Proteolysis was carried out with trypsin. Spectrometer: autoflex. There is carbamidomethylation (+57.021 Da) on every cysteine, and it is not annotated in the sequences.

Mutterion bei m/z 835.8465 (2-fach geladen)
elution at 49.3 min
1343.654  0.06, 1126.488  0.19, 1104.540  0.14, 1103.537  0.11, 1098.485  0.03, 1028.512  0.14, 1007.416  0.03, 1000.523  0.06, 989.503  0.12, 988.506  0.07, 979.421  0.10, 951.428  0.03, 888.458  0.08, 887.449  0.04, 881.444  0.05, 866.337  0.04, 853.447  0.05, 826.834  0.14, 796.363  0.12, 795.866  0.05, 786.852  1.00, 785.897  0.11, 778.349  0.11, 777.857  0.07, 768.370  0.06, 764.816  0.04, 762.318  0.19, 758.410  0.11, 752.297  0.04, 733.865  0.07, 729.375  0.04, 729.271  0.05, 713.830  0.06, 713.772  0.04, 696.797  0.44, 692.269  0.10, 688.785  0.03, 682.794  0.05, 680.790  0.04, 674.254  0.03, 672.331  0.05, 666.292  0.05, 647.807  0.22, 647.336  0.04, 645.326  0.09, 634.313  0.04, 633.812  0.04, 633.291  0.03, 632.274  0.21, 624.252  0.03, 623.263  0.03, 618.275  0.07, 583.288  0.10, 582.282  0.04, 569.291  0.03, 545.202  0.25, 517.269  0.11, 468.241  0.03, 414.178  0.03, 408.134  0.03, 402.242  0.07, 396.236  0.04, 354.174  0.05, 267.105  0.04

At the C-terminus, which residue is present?
Glutamate, E.

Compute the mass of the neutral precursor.
1669.678 Da, found by subtracting 1.00728 from the m/z and multiplying the difference by 2.

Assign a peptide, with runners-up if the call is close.
RGS[Phospho]LEENLFHEME
Confidence: 99%

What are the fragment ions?
545.202 y4; 692.269 y5 +F; 752.297 b6; 866.337 b7 +N; 979.421 b8 +L; 1126.488 b9 +F; 632.274 b10^2 +H; 696.797 b11^2 +E; 762.318 b12^2 +M; 674.254 y5-18; 396.236 b4-98; 881.444 b8-98; 1028.512 b9-98; 583.288 b10-98^2; 647.807 b11-98^2; 951.428 a8; 786.852 prec-98^2; 826.834 prec-18^2; 267.105 internal-HE; 414.178 internal-FHE

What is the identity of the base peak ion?
The ion prec-98^2 gives the peak at m/z 786.852; it corresponds to the whole peptide after loss of phosphoric acid.

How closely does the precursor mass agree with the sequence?
By calculation the m/z is 835.8476, which means an error of -1.4 ppm.

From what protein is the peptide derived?
Scavenger receptor cysteine-rich type 1 protein M160 (CD163L1, Q9NR16), residues 1400 to 1412.

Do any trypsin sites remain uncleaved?
The count is 1, after R1.